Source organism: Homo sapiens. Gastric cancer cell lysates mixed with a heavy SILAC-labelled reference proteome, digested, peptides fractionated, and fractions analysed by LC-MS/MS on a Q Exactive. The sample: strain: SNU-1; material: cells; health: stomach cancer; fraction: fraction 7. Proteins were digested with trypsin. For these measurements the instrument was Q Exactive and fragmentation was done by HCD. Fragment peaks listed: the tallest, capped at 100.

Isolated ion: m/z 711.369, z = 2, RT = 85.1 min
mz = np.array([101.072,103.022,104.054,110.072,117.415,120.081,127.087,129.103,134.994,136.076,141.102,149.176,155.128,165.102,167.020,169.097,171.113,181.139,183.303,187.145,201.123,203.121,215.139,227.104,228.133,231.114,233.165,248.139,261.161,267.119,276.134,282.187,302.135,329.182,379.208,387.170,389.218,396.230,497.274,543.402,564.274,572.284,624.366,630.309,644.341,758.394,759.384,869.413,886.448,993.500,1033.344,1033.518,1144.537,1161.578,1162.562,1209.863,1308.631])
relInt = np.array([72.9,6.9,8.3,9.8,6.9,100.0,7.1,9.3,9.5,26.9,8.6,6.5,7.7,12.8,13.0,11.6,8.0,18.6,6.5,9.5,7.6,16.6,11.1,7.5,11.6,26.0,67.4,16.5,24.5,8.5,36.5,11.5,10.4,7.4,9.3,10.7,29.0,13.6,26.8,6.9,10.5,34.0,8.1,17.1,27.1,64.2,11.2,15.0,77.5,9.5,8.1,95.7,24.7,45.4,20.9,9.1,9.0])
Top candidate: IFQFQNFTNTR(+6.02)
How sure: 99%
Mods: a heavy SILAC label on R11
Chemical formula: C59[13C]6H94N18O18
Theoretical neutral mass: 1420.7195 Da
Intensity explained: 68%
From protein: Pre-rRNA-processing protein TSR1 homolog (TSR1, Q2NL82)
Protein positions: 527-537
Precursor neutral mass: 1420.723 Da
Order not shown by the fragments: none
Marked peaks:
181.139	y1
282.187	y2
396.230	y3
497.274	y4
644.341	y5
758.394	y6
886.448	y7
1033.518	y8
1161.578	y9
1308.631	y10
261.161	b2
389.218	b3
379.208	y3-NH3
869.413	y7-NH3
1144.537	y9-NH3
572.284	y9-H2O++
233.165	a2
248.139	int. FQ-CO
276.134	int. FQ
101.072	immonium Q
120.081	immonium F